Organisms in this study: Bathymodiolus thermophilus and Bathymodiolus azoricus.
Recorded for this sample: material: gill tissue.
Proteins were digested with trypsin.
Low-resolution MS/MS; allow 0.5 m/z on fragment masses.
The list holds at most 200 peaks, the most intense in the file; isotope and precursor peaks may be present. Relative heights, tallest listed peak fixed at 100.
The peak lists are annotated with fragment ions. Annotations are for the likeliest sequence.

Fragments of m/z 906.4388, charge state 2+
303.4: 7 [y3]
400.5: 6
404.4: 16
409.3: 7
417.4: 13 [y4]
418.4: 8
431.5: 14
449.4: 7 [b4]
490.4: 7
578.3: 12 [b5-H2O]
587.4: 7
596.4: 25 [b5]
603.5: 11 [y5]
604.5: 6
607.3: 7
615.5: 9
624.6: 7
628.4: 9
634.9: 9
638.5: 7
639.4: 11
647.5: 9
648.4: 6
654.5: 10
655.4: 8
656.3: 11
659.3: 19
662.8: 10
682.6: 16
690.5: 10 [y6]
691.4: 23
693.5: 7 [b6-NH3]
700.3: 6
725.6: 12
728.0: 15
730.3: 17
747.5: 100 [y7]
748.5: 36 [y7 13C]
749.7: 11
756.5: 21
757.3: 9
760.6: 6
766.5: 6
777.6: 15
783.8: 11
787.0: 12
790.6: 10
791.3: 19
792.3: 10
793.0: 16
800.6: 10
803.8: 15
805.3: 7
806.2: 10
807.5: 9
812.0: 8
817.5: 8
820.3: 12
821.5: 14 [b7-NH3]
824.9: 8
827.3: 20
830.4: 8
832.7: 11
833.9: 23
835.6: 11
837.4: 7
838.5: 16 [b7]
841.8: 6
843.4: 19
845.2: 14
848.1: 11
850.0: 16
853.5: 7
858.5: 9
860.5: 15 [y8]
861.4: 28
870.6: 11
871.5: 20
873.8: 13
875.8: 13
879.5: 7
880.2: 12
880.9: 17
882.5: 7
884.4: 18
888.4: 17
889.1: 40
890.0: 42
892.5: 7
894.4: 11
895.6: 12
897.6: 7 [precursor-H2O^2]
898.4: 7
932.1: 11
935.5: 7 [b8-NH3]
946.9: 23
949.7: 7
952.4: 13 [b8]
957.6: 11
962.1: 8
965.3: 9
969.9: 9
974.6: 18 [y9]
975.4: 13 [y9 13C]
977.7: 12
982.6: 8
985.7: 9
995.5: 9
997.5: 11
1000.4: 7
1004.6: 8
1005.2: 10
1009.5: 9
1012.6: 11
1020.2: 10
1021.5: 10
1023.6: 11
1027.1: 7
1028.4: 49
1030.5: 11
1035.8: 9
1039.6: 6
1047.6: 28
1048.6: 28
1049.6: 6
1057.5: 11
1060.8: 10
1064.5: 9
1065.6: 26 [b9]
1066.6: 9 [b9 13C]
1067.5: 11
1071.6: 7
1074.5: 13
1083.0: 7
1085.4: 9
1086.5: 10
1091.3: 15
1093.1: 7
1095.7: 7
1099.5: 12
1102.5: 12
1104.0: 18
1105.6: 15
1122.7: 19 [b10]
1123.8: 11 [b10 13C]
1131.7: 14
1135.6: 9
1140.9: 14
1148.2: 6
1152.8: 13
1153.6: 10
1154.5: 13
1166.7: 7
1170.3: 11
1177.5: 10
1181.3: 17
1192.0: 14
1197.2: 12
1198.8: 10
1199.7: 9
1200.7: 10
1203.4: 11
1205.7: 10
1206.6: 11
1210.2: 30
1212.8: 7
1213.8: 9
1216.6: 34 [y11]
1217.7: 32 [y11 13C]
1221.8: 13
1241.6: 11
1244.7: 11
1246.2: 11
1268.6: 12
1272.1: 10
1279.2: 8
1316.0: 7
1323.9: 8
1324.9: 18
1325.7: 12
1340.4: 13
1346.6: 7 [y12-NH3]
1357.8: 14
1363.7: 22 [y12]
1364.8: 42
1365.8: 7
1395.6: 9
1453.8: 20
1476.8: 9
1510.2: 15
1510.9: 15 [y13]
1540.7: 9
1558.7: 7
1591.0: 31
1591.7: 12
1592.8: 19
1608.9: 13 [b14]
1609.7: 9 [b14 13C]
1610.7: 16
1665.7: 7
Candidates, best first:
  ETAFFNQNIGSWNVGK | firm, 99%
Modifications: none; Formula: C82H118N22O25; Calculated monoisotopic mass: 1810.8638 Da; Mass error: -0.4 ppm; Cleavages seen: 11 of 15; Measured neutral mass: 1810.863 Da; Residues the ladder does not order: E1-A3, N6-Q7, G15-K16